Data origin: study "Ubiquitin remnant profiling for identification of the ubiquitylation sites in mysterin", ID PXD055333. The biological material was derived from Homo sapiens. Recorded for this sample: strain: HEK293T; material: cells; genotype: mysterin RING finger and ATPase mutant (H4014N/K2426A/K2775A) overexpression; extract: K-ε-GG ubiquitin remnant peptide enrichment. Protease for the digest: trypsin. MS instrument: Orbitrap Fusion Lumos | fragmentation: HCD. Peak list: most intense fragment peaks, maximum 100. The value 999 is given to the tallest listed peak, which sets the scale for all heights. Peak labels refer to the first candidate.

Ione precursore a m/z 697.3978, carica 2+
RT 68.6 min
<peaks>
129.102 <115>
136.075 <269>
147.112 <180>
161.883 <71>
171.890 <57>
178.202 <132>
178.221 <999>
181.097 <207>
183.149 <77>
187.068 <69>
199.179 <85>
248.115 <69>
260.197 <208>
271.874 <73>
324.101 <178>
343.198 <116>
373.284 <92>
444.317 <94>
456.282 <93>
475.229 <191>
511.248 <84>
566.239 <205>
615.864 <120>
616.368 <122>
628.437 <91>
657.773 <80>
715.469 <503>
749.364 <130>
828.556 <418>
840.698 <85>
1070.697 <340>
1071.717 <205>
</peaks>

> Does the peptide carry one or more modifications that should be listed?
Yes. Modification entry: carbamidomethylation on C2 and a diglycine remnant of ubiquitin on K3.

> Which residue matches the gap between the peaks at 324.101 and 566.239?
It works out to 242.138, which fits lysine (K) with a diglycine remnant of ubiquitin (residue mass 242.138).

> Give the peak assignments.
715.469 is y7 | 828.556 is y8 | 1070.697 is y9 | 136.075 is immonium Y | 260.197 is y2 | 566.239 is b3 | 147.112 is y1 | 324.101 is b2 | 616.368 is y10^2+i | 615.864 is y10^2 | 343.198 is internal SALA | 129.102 is y1-H2O | 444.317 is y4 | 373.284 is y3 | 628.437 is y6

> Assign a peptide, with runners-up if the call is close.
YC(+57.02)K(+114.04)ISALALLK (prob. 99%)

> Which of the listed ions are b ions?
b2 and b3.